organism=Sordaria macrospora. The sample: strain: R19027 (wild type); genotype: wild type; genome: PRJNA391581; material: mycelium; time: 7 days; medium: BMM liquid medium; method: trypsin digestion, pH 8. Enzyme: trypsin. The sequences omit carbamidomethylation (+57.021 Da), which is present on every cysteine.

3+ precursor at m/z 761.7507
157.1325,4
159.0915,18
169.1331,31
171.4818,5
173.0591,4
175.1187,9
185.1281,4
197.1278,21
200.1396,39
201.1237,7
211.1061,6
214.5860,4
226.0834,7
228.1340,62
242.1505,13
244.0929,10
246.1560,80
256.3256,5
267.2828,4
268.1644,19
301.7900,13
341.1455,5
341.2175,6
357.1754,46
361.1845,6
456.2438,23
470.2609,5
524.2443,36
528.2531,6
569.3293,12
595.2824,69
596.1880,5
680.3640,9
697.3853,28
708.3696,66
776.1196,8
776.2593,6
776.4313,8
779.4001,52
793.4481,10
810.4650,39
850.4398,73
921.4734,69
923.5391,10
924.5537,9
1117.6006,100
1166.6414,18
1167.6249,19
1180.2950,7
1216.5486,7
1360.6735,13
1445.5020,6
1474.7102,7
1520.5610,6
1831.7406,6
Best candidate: NLEVLQLINEPVAAALAYDAR (0.99)
PTMs: none
Molecular formula: C102H167N27O32
Monoisotopic mass: 2282.2270 Da
Explained intensity: 85%
Backbone bonds with an ion: 17 of 20
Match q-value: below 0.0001
From protein: Ribosome-associated complex subunit SSZ1 (SMACR_01370, A0A8S8ZW18)
Protein positions: 175-195
Taxon: Sordaria macrospora
What each peak is: 1117.6006 y11, 246.1560 y2, 850.4398 y8, 921.4734 y9, 595.2824 y5, 708.3696 y6, 228.1340 b2, 779.4001 y7, 357.1754 b3, 810.4650 b7, 200.1396 a2, 524.2443 y4, 169.1331 internal PV-CO, 697.3853 b6, 456.2438 b4, 197.1278 internal PV, 268.1644 internal PVA, 1166.6414 b10, 242.1505 internal LQ, 1360.6735 y13, 569.3293 b5, 244.0929 internal NE, 793.4481 b7-NH3, 680.3640 b6-NH3, 175.1187 y1, 226.0834 internal NE-H2O, 341.2175 internal VLQ, 361.1845 y3, 211.1061 b2-NH3, 470.2609 internal EVLQ, 341.1455 internal NEP, 185.1281 internal AL, 157.1325 internal AL-CO